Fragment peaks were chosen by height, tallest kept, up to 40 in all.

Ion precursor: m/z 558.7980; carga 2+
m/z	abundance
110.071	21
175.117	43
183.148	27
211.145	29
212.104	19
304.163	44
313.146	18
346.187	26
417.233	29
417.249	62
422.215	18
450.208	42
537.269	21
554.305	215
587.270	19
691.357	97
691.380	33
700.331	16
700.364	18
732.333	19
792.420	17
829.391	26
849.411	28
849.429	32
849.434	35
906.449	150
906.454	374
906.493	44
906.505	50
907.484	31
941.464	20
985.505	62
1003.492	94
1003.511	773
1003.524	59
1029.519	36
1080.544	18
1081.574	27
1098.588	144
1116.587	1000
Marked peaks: 175.117 is y1 +R; 304.163 is y2 +E; 417.249 is y3 +I; 554.305 is y4 +H; 691.357 is y5 +H; 346.187 is y5++; 792.420 is y6 +T; 849.434 is y7 +G; 906.454 is y8 +G; 1003.511 is y9 +P; 211.145 is b2 +LP; 700.364 is b7; 537.269 is y4-NH3; 985.505 is y9-H2O; 183.148 is a2; 212.104 is internal PGG; 450.208 is internal PGGTH; 587.270 is internal PGGTHH; 110.071 is immonium H
Peptide: LPGGTHHIER
Chance of being right: 99%
Formula: C48H77N17O14
Theoretical neutral mass: 1115.5836 Da
Precursor mass error: -1.9 ppm
Cleavages seen: 9 of 9
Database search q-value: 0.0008
Measured neutral mass: 1115.581 Da
Order not fixed by the main ion series: none

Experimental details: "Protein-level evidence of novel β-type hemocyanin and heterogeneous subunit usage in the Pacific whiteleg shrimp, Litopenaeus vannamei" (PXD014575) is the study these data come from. This sample is of Penaeus vannamei origin. Recorded for this sample: material: hemolymph. Proteins were proteolysed with trypsin. Instrument | TripleTOF 5600.